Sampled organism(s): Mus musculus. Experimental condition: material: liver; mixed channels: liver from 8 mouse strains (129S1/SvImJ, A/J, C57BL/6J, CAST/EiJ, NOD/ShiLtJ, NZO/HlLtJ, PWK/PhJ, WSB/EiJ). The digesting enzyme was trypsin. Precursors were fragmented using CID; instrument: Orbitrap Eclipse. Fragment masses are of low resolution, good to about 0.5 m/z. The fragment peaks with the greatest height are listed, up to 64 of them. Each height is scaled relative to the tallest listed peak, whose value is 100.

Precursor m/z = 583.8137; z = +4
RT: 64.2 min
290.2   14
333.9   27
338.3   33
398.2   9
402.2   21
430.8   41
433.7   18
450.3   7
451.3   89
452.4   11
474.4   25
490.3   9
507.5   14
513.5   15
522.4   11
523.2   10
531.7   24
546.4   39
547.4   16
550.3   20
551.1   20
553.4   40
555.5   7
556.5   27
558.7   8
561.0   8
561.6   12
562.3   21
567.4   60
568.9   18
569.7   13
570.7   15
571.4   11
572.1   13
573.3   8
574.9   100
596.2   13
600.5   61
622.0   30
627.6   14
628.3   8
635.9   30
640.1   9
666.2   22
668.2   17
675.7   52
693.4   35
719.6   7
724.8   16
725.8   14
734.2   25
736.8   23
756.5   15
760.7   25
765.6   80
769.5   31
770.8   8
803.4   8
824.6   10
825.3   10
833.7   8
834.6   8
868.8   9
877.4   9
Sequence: (tmtpro)-AGLEQGSDAGYLAESQK(tmtpro)
Certainty: confident, 99%
Other candidates: none close
Elemental formula: C88[13C]14H164N22[15N]4O35; Explained intensity: 41%; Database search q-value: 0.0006; Protein: Trifunctional enzyme subunit alpha, mitochondrial (Hadha, Q8BMS1); Location: 310-326; Measured neutral mass: 2331.226 Da; Order not fixed by the main ion series: A1-L3, Y11-L12
Fragment annotation:
290.2   14 [unknown]
333.9   27 [unknown]
338.3   33 [unknown]
398.2   9 [unknown]
402.2   21 [unknown]
430.8   41 [unknown]
433.7   18 [unknown]
450.3   7 [unknown]
451.3   89 [y1]
452.4   11 [y1 M+1]
474.4   25 [unknown]
490.3   9 [unknown]
507.5   14 [unknown]
513.5   15 [unknown]
522.4   11 [unknown]
523.2   10 [unknown]
531.7   24 [unknown]
546.4   39 [b3]
547.4   16 [b3 M+1]
550.3   20 [unknown]
551.1   20 [unknown]
553.4   40 [unknown]
555.5   7 [unknown]
556.5   27 [unknown]
558.7   8 [unknown]
561.0   8 [unknown]
561.6   12 [unknown]
562.3   21 [unknown]
567.4   60 [b9^2]
568.9   18 [unknown]
569.7   13 [unknown]
570.7   15 [unknown]
571.4   11 [unknown]
572.1   13 [unknown]
573.3   8 [unknown]
574.9   100 [unknown]
596.2   13 [b10^2]
600.5   61 [y8^2]
622.0   30 [unknown]
627.6   14 [unknown]
628.3   8 [unknown]
635.9   30 [y9^2]
640.1   9 [unknown]
666.2   22 [unknown]
668.2   17 [unknown]
675.7   52 [b4]
693.4   35 [y10^2]
719.6   7 [unknown]
724.8   16 [unknown]
725.8   14 [unknown]
734.2   25 [b12^2]
736.8   23 [y11^2]
756.5   15 [unknown]
760.7   25 [unknown]
765.6   80 [y12^2]
769.5   31 [b13^2]
770.8   8 [unknown]
803.4   8 [b5]
824.6   10 [unknown]
825.3   10 [unknown]
833.7   8 [b14^2]
834.6   8 [unknown]
868.8   9 [unknown]
877.4   9 [b15^2]